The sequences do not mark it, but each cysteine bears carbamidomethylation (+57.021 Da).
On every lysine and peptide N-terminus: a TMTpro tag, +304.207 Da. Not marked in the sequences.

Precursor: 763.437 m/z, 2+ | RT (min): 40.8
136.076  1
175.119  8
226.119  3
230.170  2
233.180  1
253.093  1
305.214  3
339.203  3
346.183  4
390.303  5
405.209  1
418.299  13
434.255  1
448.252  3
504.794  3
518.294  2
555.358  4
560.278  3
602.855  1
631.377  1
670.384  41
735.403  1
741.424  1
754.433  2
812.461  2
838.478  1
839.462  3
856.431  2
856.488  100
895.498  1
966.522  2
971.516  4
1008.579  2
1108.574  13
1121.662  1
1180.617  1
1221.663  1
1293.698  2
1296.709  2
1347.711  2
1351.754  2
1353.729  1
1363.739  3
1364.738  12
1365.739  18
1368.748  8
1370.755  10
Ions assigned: y(1) 175.12, y(3) 405.21, y(4) 518.29, y(5) 631.38, y(7) 856.49, y(8) 971.52, y(9) 1108.57, b(1) 418.30, b(2) 555.36, b(3) 670.38, b(5) 895.50, b(5) 2+ 448.25, b(6) 1008.58, b(6) 2+ 504.79, b(7) 1121.66, b(9) 1351.75, y(6)-H2O 741.42, y(7)-H2O 838.48, y(7)-NH3 839.46, b(8)-H2O 2+ 602.86, a(1) 390.30, parent-H2O 2+ 754.43, int. PQ 226.12, int. HD 253.09, int. PQL 339.20, whole tag 305.21
Hits:
#1 IHDPQLLTER [99%]
Mods: only the fixed ones | Elemental formula: C61[13C]7H113N17[15N]2O20 | Share of listed intensity explained: 74% | Bonds covered: 7 of 9 | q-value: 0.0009 | From protein: Aspartate--tRNA ligase, cytoplasmic (Dars1, Q922B2) | Location: 432-441 | Precursor neutral mass: 1524.859 Da | Stretches of unproven order: P4-Q5, T8-E9

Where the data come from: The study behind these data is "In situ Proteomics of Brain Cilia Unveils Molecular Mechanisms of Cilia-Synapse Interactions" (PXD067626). The sample was obtained from Mus musculus. Proximity biotinylation with an Arl13b-TurboID knock-in mouse was used to map the proteome of primary cilia in brain and compare it with kidney cilia. Streptavidin-enriched biotinylated proteins from TurboID and control tissues were quantified by multiplexed TMTpro proteomics after high-pH fractionation. Streptavidin bead enrichment of biotinylated proteins, on-bead trypsin digestion, TMTpro labelling, pooling, high-pH reversed-phase fractionation (6 or 12 fractions); nanoLC on Accucore C18 with FAIMS on Orbitrap Exploris 480 or Ascend, HCD MS2. Recorded for this sample: extract: streptavidin-enriched biotinylated proteins; fraction: fraction 4. The enzyme used for digestion was trypsin. These are HCD spectra.